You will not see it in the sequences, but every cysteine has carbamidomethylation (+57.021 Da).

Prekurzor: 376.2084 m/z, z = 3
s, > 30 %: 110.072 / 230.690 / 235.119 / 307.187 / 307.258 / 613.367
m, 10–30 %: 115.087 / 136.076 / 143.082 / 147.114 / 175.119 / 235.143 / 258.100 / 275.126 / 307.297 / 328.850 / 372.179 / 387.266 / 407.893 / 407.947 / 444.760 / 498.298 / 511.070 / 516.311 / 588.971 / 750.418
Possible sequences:
* AAPHHPELVR (prob. 99%)
Mods: none
Elemental formula: C50H79N17O13
Intensity explained: 62%
Cleavages seen: 6 of 9
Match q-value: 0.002
Measured neutral mass: 1125.603 Da
Stretches of unproven order: P3-H4, L8-V9
Peak assignments:
110.072	immonium H
115.087	a2
143.082	b2
175.119	y1
235.119	internal PH
275.126	internal HH
307.187	y5^2
328.850	y8^3
372.179	internal PHH
387.266	y3
498.298	y4-18
516.311	y4
613.367	y5
750.418	y6

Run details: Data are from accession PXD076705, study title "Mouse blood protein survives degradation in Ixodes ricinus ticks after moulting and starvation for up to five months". The sample is from Ixodes ricinus. Sample details: material: whole tick protein extract (pooled ticks). Enzyme: trypsin. Which instrument and fragmentation? Q Exactive HF and HCD.